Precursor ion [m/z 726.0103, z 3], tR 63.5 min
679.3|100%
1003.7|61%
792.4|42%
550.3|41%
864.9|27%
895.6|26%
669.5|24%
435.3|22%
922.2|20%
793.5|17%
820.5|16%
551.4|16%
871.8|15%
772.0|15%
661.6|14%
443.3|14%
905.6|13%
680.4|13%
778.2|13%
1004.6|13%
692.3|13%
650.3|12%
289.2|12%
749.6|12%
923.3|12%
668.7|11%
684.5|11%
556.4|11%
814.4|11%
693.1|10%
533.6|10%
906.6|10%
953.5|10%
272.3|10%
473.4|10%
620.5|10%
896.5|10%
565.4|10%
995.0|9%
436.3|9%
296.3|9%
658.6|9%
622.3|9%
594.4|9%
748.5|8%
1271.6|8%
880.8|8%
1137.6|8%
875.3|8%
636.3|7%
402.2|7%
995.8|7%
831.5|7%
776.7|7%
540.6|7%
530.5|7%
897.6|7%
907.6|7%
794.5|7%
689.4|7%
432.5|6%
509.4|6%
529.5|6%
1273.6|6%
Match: AVYDGQWKYC(cam)LIEDYPR
Confidence: confident
Modified residues: carbamidomethylation on C10 | Calculated monoisotopic mass: 2175.0095 Da | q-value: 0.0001 | From protein: Epididymal sperm-binding protein 1 (ELSPBP1, Q7YR83) | Protein's organism: Sus scrofa | Precursor neutral mass: 2175.009 Da | Order taken from the database: A1-V2, G5-Q6, K8-Y9, P16-R17
Labelled peaks:
679.3|100% "y5"
1003.7|61% "y15 2+"
792.4|42% "y6"
550.3|41% "y4"
864.9|27% "y13 2+"
895.6|26% "unassigned"
669.5|24% "y15 3+"
435.3|22% "y3"
922.2|20% "y14 2+"
793.5|17% "y6 isotope"
820.5|16% "b7"
551.4|16% "y4 isotope"
871.8|15% "unassigned"
772.0|15% "y11 2+"
661.6|14% "unassigned"
443.3|14% "unassigned"
905.6|13% "y7"
680.4|13% "y5 isotope"
778.2|13% "unassigned"
1004.6|13% "unassigned"
692.3|13% "unassigned"
650.3|12% "unassigned"
289.2|12% "unassigned"
749.6|12% "b12 2+"
923.3|12% "unassigned"
668.7|11% "unassigned"
684.5|11% "unassigned"
556.4|11% "b9 2+"
814.4|11% "unassigned"
693.1|10% "unassigned"
533.6|10% "y8 2+"
906.6|10% "unassigned"
953.5|10% "unassigned"
272.3|10% "y2"
473.4|10% "unassigned"
620.5|10% "unassigned"
896.5|10% "unassigned"
565.4|10% "unassigned"
995.0|9% "unassigned"
436.3|9% "unassigned"
296.3|9% "unassigned"
658.6|9% "unassigned"
622.3|9% "unassigned"
594.4|9% "unassigned"
748.5|8% "unassigned"
1271.6|8% "b10"
880.8|8% "unassigned"
1137.6|8% "unassigned"
875.3|8% "unassigned"
636.3|7% "b10 2+"
402.2|7% "unassigned"
995.8|7% "unassigned"
831.5|7% "unassigned"
776.7|7% "unassigned"
540.6|7% "unassigned"
530.5|7% "unassigned"
897.6|7% "unassigned"
907.6|7% "unassigned"
794.5|7% "unassigned"
689.4|7% "unassigned"
432.5|6% "unassigned"
509.4|6% "unassigned"
529.5|6% "unassigned"
1273.6|6% "unassigned"

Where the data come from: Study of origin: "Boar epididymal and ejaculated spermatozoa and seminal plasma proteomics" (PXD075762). The sample analysed here came from Sus scrofa domesticus. Experimental condition: strain: Pietrain; material: epididymal spermatozoa; health: mature fertile; fraction: gel band 14; extract: SDS extraction, SDS-PAGE in-gel tryptic digest. Proteolysis was carried out with trypsin. Spectra were acquired by CID fragmentation; the instrument was LTQ Orbitrap Velos. MS2 resolution: low (0.5 m/z tolerance).